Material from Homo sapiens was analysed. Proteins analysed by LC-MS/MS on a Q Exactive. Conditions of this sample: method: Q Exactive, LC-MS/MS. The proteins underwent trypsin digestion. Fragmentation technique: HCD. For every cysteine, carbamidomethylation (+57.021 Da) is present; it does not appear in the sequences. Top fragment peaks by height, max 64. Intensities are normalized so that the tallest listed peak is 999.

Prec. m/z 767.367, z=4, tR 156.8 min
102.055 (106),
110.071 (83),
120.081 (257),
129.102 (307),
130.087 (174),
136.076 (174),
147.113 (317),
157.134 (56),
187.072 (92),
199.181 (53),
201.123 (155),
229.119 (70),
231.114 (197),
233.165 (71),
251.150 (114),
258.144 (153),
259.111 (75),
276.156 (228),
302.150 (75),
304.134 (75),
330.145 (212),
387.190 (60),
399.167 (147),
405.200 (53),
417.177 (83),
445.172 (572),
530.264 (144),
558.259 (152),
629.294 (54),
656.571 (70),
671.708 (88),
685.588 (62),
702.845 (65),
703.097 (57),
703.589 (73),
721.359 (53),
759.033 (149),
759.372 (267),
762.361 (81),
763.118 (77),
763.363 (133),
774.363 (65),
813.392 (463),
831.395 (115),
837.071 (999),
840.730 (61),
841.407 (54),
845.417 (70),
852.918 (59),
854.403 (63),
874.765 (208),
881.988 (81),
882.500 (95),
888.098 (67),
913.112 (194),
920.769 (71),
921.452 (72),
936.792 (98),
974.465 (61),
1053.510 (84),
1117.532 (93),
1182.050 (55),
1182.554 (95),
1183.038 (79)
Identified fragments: y1 at 147.11, y2 at 276.16, y3 at 405.20, y14²⁺ at 852.92, y15²⁺ at 921.45, y18³⁺ at 759.03, y19³⁺ at 813.39, y20³⁺ at 837.07, y21³⁺ at 874.77, y22³⁺ at 913.11, y23³⁺ at 936.79, b2 at 259.11, b3 at 330.15, b4 at 445.17, b5 at 558.26, b6 at 629.29, b13²⁺ at 774.36, b22³⁺ at 888.10, y1-H2O at 129.10, y1-NH3 at 130.09, y2-H2O at 258.14, y3-H2O at 387.19, y11-H2O²⁺ at 702.85, a2 at 231.11, a3 at 302.15, a4 at 417.18, a5 at 530.26, prec-NH3⁴⁺ at 763.12, int(AD) at 187.07, int(DI-CO) at 201.12, int(DI) at 229.12, immonium E at 102.06, immonium H at 110.07, immonium F at 120.08, immonium Y at 136.08, y18³⁺ 13C at 759.37, prec-NH3⁴⁺ 13C at 763.36
Putative peptide: (pyro)-QFADIAYNYRHGQPIPRVEYMEEEK
Confidence in the match: firm
Other possibilities: -
Mods: cyclisation to pyroglutamate on the N-terminus | Measured neutral mass: 3065.439 Da